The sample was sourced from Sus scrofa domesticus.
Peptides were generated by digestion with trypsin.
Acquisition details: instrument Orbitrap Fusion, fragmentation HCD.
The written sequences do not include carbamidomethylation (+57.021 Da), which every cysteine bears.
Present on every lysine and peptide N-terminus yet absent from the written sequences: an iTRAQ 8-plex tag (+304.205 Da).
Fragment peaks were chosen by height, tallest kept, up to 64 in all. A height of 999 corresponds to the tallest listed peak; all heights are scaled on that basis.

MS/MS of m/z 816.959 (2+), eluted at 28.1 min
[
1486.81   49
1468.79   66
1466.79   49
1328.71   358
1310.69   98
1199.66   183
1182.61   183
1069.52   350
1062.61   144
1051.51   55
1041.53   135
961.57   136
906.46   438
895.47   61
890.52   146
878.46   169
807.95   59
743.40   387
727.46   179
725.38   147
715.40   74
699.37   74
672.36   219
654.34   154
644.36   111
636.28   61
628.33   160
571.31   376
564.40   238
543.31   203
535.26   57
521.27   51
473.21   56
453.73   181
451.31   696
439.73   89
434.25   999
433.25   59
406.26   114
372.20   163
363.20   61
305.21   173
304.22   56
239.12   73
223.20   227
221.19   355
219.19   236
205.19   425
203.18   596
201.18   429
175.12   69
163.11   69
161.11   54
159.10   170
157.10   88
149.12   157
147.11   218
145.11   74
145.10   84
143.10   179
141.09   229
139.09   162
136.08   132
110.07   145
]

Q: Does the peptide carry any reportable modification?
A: No modifications to list.

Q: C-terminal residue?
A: Lysine, i.e. K.

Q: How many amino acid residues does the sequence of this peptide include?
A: Residue count: 8.

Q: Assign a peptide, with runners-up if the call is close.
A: EHTAYYIK
Conf.: almost certain
Alternatives: none close

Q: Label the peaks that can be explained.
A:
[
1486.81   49 ?
1468.79   66 ?
1466.79   49 ?
1328.71   358 ?
1310.69   98 ?
1199.66   183 y7
1182.61   183 b7
1069.52   350 b6
1062.61   144 y6
1051.51   55 b6-H2O
1041.53   135 a6
961.57   136 y5
906.46   438 b5
895.47   61 ?
890.52   146 y4
878.46   169 a5
807.95   59 parent-H2O^2
743.40   387 b4
727.46   179 y3
725.38   147 b4-H2O
715.40   74 a4
699.37   74 ?
672.36   219 b3
654.34   154 b3-H2O
644.36   111 a3
636.28   61 ?
628.33   160 ?
571.31   376 b2
564.40   238 y2
543.31   203 a2
535.26   57 b6^2
521.27   51 ?
473.21   56 int HTAY
453.73   181 b5^2
451.31   696 y1
439.73   89 ?
434.25   999 b1
433.25   59 ?
406.26   114 a1
372.20   163 b4^2
363.20   61 b4-H2O^2
305.21   173 ?
304.22   56 ?
239.12   73 ?
223.20   227 ?
221.19   355 ?
219.19   236 ?
205.19   425 ?
203.18   596 ?
201.18   429 ?
175.12   69 ?
163.11   69 ?
161.11   54 ?
159.10   170 ?
157.10   88 ?
149.12   157 ?
147.11   218 ?
145.11   74 ?
145.10   84 ?
143.10   179 ?
141.09   229 ?
139.09   162 ?
136.08   132 Imm-Y
110.07   145 Imm-H
]

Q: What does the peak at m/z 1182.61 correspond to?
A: Identity of m/z 1182.61: b7 - the first 7 residues (EHTAYYI), charge 1+.